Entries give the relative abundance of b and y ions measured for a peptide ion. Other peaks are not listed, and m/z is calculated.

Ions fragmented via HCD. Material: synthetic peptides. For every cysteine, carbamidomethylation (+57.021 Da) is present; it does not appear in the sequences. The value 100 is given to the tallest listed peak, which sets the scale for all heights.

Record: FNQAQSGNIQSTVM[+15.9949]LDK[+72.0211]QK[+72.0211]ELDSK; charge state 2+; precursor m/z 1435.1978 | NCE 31
147.113; 5 "y1" | 234.145; 61 "y2" | 262.119; 15 "b2" | 349.172; 30 "y3" | 390.177; 53 "b3"
461.214; 36 "b4" | 462.256; 100 "y4" | 589.273; 36 "b5" | 591.298; 60 "y5" | 676.305; 14 "b6"
791.415; 67 "y6" | 847.369; 30 "b8" | 919.473; 36 "y7" | 960.453; 81 "b9" | 1119.589; 21 "y8"
1175.544; 8 "b11" | 1205.094; 5 "y20^2" | 1234.616; 26 "y9" | 1347.700; 12 "y10" | 1494.736; 41 "y11"
1593.804; 9 "y12" | 1781.884; 6 "y14"

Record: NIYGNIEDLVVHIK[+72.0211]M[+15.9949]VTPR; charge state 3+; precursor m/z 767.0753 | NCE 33
175.119; 30 "y1" | 228.134; 100 "b2" | 272.172; 26 "y2" | 373.219; 24 "y3" | 391.198; 20 "b3"
448.219; 15 "b4" | 472.288; 8 "y4" | 535.295; 31 "y8^2" | 584.829; 15 "y9^2" | 619.323; 16 "y5"
634.363; 13 "y10^2" | 690.905; 25 "y11^2" | 748.419; 23 "y12^2" | 812.940; 39 "y13^2" | 819.439; 35 "y6"
869.482; 10 "y14^2" | 926.503; 13 "y15^2" | 932.523; 40 "y7" | 955.014; 47 "y16^2" | 1036.546; 70 "y17^2"
1069.582; 94 "y8" | 1168.651; 60 "y9" | 1267.719; 22 "y10" | 1380.803; 8 "y11" | 1495.830; 10 "y12"
1624.873; 9 "y13"

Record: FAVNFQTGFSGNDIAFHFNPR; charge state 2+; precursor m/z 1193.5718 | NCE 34
175.119; 100 "y1" | 219.113; 67 "b2" | 272.172; 45 "y2" | 386.215; 38 "y3" | 533.283; 40 "y4"
670.342; 68 "y5" | 817.410; 40 "y6" | 888.448; 63 "y7" | 1001.532; 87 "y8" | 1287.623; 39 "y11"
1374.655; 73 "y12" | 1578.745; 73 "y14" | 1679.792; 42 "y15"

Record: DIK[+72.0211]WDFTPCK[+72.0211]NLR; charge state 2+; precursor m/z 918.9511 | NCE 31
175.119; 45 "y1" | 229.118; 14 "b2" | 288.203; 7 "y2" | 402.246; 14 "y3" | 429.234; 100 "b3"
602.362; 6 "y4" | 611.798; 1 "y9^2" | 615.314; 16 "b4" | 704.838; 1 "y10^2" | 730.341; 3 "b5"
859.445; 3 "y6" | 877.409; 1 "b6" | 1075.510; 1 "b8"

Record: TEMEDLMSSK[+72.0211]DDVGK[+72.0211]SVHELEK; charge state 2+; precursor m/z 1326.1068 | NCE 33
231.098; 100 "b2" | 362.138; 19 "b3" | 389.239; 17 "y3" | 518.282; 39 "y4" | 606.208; 38 "b5"
655.341; 91 "y5" | 719.292; 33 "b6" | 841.441; 54 "y7" | 1098.579; 85 "y9" | 1197.647; 30 "y10"
1312.674; 23 "y11" | 1427.701; 34 "y12" | 1627.817; 28 "y13" | 1801.881; 45 "y15" | 1932.922; 26 "y16"

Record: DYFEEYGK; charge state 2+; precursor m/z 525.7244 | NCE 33
147.113; 8 "y1" | 204.134; 32 "y2" | 279.098; 22 "b2" | 367.198; 51 "y3" | 386.679; 3 "y6^2"
426.166; 1 "b3" | 496.240; 28 "y4" | 555.209; 1 "b4" | 625.283; 44 "y5" | 772.351; 100 "y6"
935.415; 1 "y7"

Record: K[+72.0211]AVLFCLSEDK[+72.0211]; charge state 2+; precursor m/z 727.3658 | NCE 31
219.134; 2 "y1" | 272.160; 89 "b2" | 332.163; 1 "y5^2" | 371.229; 100 "b3" | 463.203; 9 "y3"
484.313; 7 "b4" | 550.235; 27 "y4" | 591.789; 1 "y9^2" | 631.381; 2 "b5" | 663.320; 12 "y5"
791.412; 1 "b6" | 823.350; 1 "y6" | 991.528; 1 "b8" | 1083.503; 1 "y8"

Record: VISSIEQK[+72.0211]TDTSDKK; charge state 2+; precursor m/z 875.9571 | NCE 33
147.113; 15 "y1" | 213.160; 77 "b2" | 275.208; 39 "y2" | 300.192; 19 "b3" | 387.224; 19 "b4"
390.235; 12 "y3" | 477.267; 17 "y4" | 500.308; 4 "b5" | 561.786; 5 "y9^2" | 578.314; 49 "y5"
626.307; 11 "y10^2" | 629.350; 5 "b6" | 682.849; 11 "y11^2" | 693.341; 29 "y6" | 726.365; 13 "y12^2"
757.409; 3 "b7" | 769.881; 42 "y13^2" | 794.389; 65 "y7" | 826.423; 12 "y14^2" | 994.505; 64 "y8"
1122.564; 42 "y9" | 1251.606; 100 "y10" | 1364.690; 27 "y11" | 1451.722; 29 "y12" | 1538.754; 72 "y13"

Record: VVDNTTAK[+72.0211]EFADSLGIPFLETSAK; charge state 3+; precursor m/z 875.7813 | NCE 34
147.113; 11 "y1" | 199.144; 6 "b2" | 406.230; 12 "y4" | 446.742; 20 "y8^2" | 529.262; 4 "b5"
535.272; 6 "y5" | 648.356; 15 "y6" | 701.346; 5 "b7" | 795.425; 10 "y7" | 867.433; 4 "b16^2"
892.477; 100 "y8" | 901.463; 5 "b8" | 1005.562; 9 "y9" | 1030.505; 12 "b9" | 1062.583; 40 "y10"
1175.667; 6 "y11" | 1177.573; 8 "b10" | 1377.726; 5 "y13"

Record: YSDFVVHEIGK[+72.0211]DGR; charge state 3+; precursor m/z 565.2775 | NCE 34
175.119; 49 "y1" | 232.140; 70 "y2" | 251.103; 22 "b2" | 347.167; 5 "y3" | 366.130; 8 "b3"
492.249; 64 "y8^2" | 541.783; 23 "y9^2" | 547.283; 5 "y4" | 591.317; 10 "y10^2" | 604.305; 45 "y5"
664.852; 21 "y11^2" | 717.389; 63 "y6" | 722.365; 19 "y12^2" | 765.881; 30 "y13^2" | 846.432; 75 "y7"
983.490; 100 "y8" | 1082.559; 44 "y9" | 1181.627; 7 "y10"

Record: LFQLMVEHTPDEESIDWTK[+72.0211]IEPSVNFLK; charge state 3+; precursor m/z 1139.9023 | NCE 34
147.113; 38 "y1" | 260.197; 28 "y2" | 261.158; 16 "y4^2" | 261.160; 16 "b2" | 389.218; 27 "b3"
521.308; 32 "y4" | 804.461; 100 "y7" | 933.504; 46 "y8" | 1046.588; 39 "y9" | 1099.560; 27 "b9"
1246.704; 72 "y10" | 1311.640; 18 "b11" | 1347.752; 23 "y11"

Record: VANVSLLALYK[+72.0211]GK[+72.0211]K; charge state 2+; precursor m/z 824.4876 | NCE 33
147.113; 12 "y1" | 171.113; 28 "b2" | 285.156; 89 "b3" | 347.229; 17 "y2" | 384.224; 14 "b4"
404.250; 56 "y3" | 471.256; 6 "b5" | 584.340; 6 "b6" | 604.366; 55 "y4" | 651.377; 2 "b12^2"
697.424; 5 "b7" | 751.435; 4 "b13^2" | 767.430; 62 "y5" | 880.514; 53 "y6" | 951.551; 96 "y7"
1064.635; 86 "y8" | 1177.719; 40 "y9" | 1264.751; 100 "y10" | 1363.820; 14 "y11" | 1477.862; 7 "y12"

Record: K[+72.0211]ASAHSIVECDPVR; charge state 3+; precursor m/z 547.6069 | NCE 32
175.119; 77 "y1" | 180.100; 1 "b3^2" | 186.124; 9 "y3^2" | 274.187; 5 "y2" | 284.148; 26 "b5^2"
327.664; 68 "b6^2" | 359.193; 6 "b3" | 371.240; 100 "y3" | 384.206; 42 "b7^2" | 430.230; 3 "b4"
433.740; 12 "b8^2" | 486.267; 15 "y4" | 494.250; 1 "y8^2" | 537.766; 7 "y9^2" | 567.289; 15 "b5"
654.321; 30 "b6" | 767.405; 21 "b7" | 775.340; 5 "y6" | 866.473; 24 "b8" | 995.516; 3 "b9"
1211.584; 1 "y10"

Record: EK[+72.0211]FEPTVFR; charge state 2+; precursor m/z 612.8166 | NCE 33
175.119; 12 "y1" | 310.182; 7 "y5^2" | 322.187; 9 "y2" | 330.166; 17 "b2" | 421.256; 4 "y3"
452.227; 2 "b7^2" | 477.234; 6 "b3" | 522.303; 5 "y4" | 548.295; 2 "y8^2" | 619.356; 100 "y5"
748.399; 31 "y6" | 895.467; 85 "y7" | 1095.583; 1 "y8"